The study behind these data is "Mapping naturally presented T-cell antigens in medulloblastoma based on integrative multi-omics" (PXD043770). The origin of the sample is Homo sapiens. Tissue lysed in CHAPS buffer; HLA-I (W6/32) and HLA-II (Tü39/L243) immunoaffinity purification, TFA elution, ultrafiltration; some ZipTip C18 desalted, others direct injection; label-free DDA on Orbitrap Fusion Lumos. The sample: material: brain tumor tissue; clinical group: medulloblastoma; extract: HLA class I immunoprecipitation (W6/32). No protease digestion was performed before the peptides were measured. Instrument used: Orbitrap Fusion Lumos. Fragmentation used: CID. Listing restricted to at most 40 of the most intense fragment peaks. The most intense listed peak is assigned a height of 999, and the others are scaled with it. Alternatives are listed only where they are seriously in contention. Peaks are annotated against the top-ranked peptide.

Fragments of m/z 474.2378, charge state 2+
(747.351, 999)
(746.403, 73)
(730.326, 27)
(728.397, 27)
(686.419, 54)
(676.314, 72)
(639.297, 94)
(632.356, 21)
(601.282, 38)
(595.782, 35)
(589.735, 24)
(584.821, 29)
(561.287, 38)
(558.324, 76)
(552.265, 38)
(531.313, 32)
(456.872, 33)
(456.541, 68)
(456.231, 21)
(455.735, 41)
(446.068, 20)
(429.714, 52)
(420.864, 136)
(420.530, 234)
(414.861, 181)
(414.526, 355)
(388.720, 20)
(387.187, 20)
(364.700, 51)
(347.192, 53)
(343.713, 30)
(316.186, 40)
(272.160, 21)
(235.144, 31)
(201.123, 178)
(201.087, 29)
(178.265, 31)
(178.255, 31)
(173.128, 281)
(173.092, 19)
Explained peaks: 347.192 y3 +EKA, 561.287 y5 +VD, 676.314 y6 +D, 747.351 y7 +A, 201.123 b2 +TV, 272.160 b3 +A, 387.187 b4 +D, 601.282 b6 +VD, 730.326 b7 +E, 429.714 b8++ +K, 173.128 a2
Putative peptide: TVADVDEKA
ID confidence: 99%
Modifications: none
Chemical formula: C39H66N10O17
Theoretical neutral mass: 946.4607 Da
Precursor mass error: +0.3 ppm
Species: Homo sapiens
Residues whose order the peaks leave open: T1-V2, V5-D6